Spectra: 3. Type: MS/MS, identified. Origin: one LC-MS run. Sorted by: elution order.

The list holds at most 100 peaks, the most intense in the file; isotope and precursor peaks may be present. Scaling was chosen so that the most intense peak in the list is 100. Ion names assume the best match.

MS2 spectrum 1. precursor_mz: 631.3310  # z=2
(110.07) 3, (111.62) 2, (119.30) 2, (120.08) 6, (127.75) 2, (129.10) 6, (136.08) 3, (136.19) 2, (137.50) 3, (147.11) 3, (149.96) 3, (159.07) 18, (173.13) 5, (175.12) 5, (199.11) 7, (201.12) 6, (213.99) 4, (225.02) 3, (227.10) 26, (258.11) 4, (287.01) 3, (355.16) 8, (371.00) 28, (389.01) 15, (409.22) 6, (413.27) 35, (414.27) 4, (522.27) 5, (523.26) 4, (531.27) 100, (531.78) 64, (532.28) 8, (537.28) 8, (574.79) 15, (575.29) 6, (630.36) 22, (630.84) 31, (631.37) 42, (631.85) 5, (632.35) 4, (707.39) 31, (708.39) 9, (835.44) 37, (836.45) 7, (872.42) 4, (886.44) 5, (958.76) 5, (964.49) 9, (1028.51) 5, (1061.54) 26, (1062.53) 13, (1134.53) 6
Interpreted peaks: 120.08 = Imm-F; 173.13 = a2; 175.12 = y1; 199.11 = internal-PE-28; 201.12 = b2; 227.10 = internal-PE; 258.11 = internal-EQ; 355.16 = internal-PEQ; 409.22 = y3; 522.27 = y9-18(2+); 531.27 = y9(2+); 531.78 = y9(2+) isotope; 532.28 = y9(2+) 2nd isotope; 537.28 = y4; 574.79 = y10(2+); 575.29 = y10(2+) isotope; 707.39 = y6; 708.39 = y6 isotope; 835.44 = y7; 836.45 = y7 isotope; 964.49 = y8; 1061.54 = y9
Rank 1: ISPEQGLQFSR (0.99)
Monoisotopic mass: 1260.6463 Da

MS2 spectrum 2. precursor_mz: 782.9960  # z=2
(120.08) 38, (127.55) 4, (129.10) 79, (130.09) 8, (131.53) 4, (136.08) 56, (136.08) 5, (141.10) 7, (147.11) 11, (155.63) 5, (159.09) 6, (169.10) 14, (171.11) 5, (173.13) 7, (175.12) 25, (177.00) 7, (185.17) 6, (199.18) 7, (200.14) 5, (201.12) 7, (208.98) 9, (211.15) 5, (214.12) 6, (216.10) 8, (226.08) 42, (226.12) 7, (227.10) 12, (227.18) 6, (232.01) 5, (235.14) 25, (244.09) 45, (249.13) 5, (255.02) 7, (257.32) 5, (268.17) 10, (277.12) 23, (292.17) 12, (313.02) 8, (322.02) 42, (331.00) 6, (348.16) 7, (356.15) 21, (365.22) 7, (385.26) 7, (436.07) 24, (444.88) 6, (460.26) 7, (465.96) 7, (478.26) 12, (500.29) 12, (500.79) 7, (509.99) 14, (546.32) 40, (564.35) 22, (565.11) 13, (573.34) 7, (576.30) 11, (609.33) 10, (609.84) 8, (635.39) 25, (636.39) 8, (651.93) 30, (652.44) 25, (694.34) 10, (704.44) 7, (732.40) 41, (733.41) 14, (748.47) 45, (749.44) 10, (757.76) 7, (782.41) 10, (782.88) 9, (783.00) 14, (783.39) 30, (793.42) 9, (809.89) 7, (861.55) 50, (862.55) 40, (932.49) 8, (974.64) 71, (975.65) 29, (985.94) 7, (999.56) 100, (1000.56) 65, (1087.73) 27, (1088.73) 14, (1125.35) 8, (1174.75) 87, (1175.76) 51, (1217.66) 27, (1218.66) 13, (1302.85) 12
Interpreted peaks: 136.08 = Imm-Y; 175.12 = y1; 235.14 = a2; 460.26 = b4-18; 478.26 = b4; 564.35 = y4; 573.34 = b5-18; 635.39 = y5; 636.39 = y5 isotope; 651.93 = y11(2+); 704.44 = b6; 748.47 = y6; 861.55 = y7; 862.55 = y7 isotope; 974.64 = y8; 975.65 = y8 isotope; 1087.73 = y9; 1088.73 = y9 isotope; 1174.75 = y10; 1175.76 = y10 isotope; 1302.85 = y11
Rank 1: VYKSLLLLAYLIR (0.99)
Monoisotopic mass: 1563.9752 Da

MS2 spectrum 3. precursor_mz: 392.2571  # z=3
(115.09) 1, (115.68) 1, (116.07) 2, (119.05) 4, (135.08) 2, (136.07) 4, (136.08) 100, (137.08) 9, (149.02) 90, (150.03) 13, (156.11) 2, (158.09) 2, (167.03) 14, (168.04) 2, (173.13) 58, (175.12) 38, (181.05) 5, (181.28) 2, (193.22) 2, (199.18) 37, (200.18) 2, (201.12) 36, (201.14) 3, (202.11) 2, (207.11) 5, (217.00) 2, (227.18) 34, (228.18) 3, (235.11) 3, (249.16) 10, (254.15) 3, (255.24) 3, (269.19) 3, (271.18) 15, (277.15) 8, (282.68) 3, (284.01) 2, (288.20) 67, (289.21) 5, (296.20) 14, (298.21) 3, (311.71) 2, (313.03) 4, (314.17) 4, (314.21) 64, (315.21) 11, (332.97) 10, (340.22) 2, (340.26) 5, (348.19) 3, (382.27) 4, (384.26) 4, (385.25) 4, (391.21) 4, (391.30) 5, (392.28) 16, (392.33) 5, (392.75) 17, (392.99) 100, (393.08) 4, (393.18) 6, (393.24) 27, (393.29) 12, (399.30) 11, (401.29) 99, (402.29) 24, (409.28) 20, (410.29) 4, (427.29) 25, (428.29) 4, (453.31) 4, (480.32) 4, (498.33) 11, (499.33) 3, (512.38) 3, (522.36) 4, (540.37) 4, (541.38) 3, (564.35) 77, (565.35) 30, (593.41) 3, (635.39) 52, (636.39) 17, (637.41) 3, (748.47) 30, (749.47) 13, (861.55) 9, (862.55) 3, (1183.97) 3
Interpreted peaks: 136.08 = Imm-Y; 137.08 = Imm-Y isotope; 158.09 = y1-17; 173.13 = a2; 175.12 = y1; 199.18 = internal-LL-28; 200.18 = internal-LL-28 isotope; 201.12 = b2; 201.14 = y3(2+); 207.11 = internal-AY-28; 227.18 = internal-LL; 228.18 = internal-LL isotope; 235.11 = internal-AY; 249.16 = internal-YL-28; 271.18 = y2-17; 277.15 = internal-YL; 282.68 = y4(2+); 288.20 = y2; 289.21 = y2 isotope; 296.20 = b3-18; 298.21 = internal-LLA; 314.21 = b3; 315.21 = b3 isotope; 340.26 = internal-LLL; 348.19 = internal-LAY; 384.26 = y3-17; 399.30 = a4; 401.29 = y3; 402.29 = y3 isotope; 409.28 = b4-18; 410.29 = b4-18 isotope; 427.29 = b4; 428.29 = b4 isotope; 512.38 = a5; 522.36 = b5-18; 540.37 = b5; 564.35 = y4; 565.35 = y4 isotope; 635.39 = y5; 636.39 = y5 isotope; 748.47 = y6; 749.47 = y6 isotope; 861.55 = y7; 862.55 = y7 isotope
Rank 1: SLLLLAYLIR (0.99)
Monoisotopic mass: 1173.7485 Da

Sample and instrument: Sample species: Homo sapiens. Proteins were subjected to digestion with trypsin. MS/MS fragmentation: HCD.